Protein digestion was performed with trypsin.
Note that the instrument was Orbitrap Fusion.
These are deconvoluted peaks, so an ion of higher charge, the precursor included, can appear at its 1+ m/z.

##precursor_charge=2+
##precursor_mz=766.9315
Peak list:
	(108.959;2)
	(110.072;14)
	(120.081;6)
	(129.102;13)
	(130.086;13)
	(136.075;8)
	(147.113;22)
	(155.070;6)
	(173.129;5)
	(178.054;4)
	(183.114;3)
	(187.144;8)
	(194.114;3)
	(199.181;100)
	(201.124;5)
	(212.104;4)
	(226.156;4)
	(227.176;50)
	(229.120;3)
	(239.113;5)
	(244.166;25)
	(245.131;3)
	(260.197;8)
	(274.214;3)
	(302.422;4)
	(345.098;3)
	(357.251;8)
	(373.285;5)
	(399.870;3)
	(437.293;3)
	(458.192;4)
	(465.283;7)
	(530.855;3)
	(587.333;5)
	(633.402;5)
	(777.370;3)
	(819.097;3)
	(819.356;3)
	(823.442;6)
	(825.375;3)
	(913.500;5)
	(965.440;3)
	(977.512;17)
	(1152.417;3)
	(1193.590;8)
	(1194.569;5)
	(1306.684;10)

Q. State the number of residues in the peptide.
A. 13 residues long.

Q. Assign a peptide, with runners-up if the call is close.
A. LILSENYLTELPK
How sure: 0.99
Close rivals: none close

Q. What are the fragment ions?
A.
m/z 129.102: y1-H2O
m/z 130.086: y1-NH3
m/z 136.075: Imm-Y
m/z 147.113: y1
m/z 173.129: int LS-CO
m/z 183.114: int LS-H2O
m/z 199.181: a2
m/z 201.124: int LS
m/z 226.156: y2-H2O
m/z 227.176: b2
m/z 244.166: y2
m/z 357.251: y3
m/z 587.333: y5
m/z 977.512: y8
m/z 1193.590: y10
m/z 1306.684: y11

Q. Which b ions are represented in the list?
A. b2.

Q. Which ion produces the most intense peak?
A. Peak at m/z 199.181, assigned a2: the first 2 residues (LI), charge 1+, minus CO.

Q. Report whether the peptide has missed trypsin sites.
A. The peptide contains none.

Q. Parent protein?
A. Leucine-rich repeat-containing protein 37B (LRRC37B, Q96QE4), residues 584 to 596.